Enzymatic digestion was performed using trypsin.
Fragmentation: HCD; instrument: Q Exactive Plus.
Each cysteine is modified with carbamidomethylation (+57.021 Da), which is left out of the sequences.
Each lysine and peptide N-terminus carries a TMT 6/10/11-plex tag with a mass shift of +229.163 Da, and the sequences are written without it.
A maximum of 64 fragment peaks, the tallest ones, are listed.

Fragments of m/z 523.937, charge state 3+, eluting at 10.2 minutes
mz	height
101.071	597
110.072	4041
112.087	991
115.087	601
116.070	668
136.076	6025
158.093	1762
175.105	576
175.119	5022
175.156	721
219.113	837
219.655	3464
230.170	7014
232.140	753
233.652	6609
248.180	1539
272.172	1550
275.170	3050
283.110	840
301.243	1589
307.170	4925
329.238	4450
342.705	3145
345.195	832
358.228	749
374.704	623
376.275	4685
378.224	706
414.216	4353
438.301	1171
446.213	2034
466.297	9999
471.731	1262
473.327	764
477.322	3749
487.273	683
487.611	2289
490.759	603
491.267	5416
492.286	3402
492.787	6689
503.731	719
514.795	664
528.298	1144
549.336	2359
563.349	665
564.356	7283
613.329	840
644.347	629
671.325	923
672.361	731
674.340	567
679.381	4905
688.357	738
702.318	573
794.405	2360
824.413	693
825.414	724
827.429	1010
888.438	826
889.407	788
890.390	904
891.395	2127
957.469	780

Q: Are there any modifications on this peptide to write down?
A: Yes, it carries oxidation on M3 and deamidation on N6.

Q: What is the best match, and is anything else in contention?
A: VHM(+15.99)YDN(+0.98)STK
Match confidence: 0.99
Other possibilities: -

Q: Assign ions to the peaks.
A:
376.28 → y1
477.32 → y2
564.36 → y3
679.38 → y4
794.41 → y5
957.47 → y6
329.24 → b1
466.30 → b2
233.65 → b2^2
613.33 → b3
307.17 → b3^2
446.21 → b5^2
503.73 → b6^2
549.34 → b3-CH4SO
827.43 → b5-CH4SO
301.24 → a1
438.30 → a2
110.07 → immonium H
136.08 → immonium Y
230.17 → cleaved tag